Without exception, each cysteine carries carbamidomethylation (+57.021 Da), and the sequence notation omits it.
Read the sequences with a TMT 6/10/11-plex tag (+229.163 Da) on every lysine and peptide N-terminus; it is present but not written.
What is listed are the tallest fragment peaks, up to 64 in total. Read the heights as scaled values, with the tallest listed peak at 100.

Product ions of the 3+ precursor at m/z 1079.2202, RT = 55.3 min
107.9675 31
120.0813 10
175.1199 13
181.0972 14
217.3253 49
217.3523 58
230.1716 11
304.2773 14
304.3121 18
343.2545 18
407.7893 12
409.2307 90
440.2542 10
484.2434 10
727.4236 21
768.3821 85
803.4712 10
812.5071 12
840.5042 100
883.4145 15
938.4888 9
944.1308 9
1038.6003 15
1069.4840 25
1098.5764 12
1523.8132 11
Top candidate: LPDTALPTLQN[Deamidated]GAAVM[Oxidation]DLVWDPFDPHR (confidence 75%); LPDTALPTLQNGAAVM[Oxidation]DLVWDPFDPHR picked at isotope +1 (confidence 10%)
Precursor neutral mass: 3234.639 Da
Peak assignments for the leading candidate:
mz,ion
120.0813,imm(F)
175.1199,y1
230.1716,whole tag
343.2545,b1
409.2307,y3
440.2542,PTLQ internal
727.4236,b5
768.3821,y6
812.5071,a6
840.5042,b6
883.4145,y7
1038.6003,b8
1069.4840,y8

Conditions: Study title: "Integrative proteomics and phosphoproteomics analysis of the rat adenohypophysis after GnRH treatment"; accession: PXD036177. Source species: Rattus norvegicus. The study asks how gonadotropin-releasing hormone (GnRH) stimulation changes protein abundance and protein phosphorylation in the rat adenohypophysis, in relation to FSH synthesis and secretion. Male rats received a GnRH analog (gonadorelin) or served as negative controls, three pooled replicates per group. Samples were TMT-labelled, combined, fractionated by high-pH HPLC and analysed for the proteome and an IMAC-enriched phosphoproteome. Conditions of this sample: material: adenohypophysis; multiplexed conditions: negative control and GnRH (gonadorelin) treated. The protein sample was treated with trypsin for digestion. Instrument: Q Exactive HF (fragmentation by HCD).